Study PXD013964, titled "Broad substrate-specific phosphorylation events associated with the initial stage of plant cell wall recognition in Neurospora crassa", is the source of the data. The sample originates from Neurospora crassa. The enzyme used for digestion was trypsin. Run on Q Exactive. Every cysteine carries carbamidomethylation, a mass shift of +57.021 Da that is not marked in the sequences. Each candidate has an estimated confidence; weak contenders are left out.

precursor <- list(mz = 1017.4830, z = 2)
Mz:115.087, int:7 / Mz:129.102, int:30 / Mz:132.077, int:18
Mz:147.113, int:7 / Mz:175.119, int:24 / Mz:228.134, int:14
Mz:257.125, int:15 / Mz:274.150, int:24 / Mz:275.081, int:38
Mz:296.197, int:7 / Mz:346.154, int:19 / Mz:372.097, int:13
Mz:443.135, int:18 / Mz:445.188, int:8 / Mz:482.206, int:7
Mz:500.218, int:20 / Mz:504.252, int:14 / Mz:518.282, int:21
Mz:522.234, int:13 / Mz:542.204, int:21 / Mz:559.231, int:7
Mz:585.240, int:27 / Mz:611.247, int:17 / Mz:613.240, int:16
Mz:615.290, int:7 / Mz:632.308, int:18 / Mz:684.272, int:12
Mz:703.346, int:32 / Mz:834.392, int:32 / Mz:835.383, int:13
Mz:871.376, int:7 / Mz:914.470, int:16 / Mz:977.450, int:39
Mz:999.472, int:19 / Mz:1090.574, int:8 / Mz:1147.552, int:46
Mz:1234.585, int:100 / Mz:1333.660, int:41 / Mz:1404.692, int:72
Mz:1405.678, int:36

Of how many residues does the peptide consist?
Length: 20 residues.

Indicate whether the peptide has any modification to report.
Yep: methylation on E13.

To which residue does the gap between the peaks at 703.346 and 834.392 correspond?
The residue matching the gap of 131.046 is methionine (M), residue mass 131.040.

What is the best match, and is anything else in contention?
{"AANCGGVAVSGLE(+14.02)MAQNSQR": 0.90}

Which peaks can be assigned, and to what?
y(11) = 1234.59 | y(13) = 1404.69 | y(10) = 1147.55 | y(12) = 1333.66 | y(8) = 977.45 | int NC = 275.08 | y(6) = 703.35 | y(7) = 834.39 | y(1) = 175.12 | y(5) = 632.31 | b(7)-NH3 = 613.24 | b(3) = 257.13 | int GVA = 228.13 | y(4) = 504.25 | b(8)-NH3 = 684.27 | int MAQN = 445.19 | a(2) = 115.09 | y(5)-NH3 = 615.29

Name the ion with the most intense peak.
Ion: y(11). m/z: 1234.585. Corresponds to the last 11 residues (SGLEMAQNSQR), charge 1+.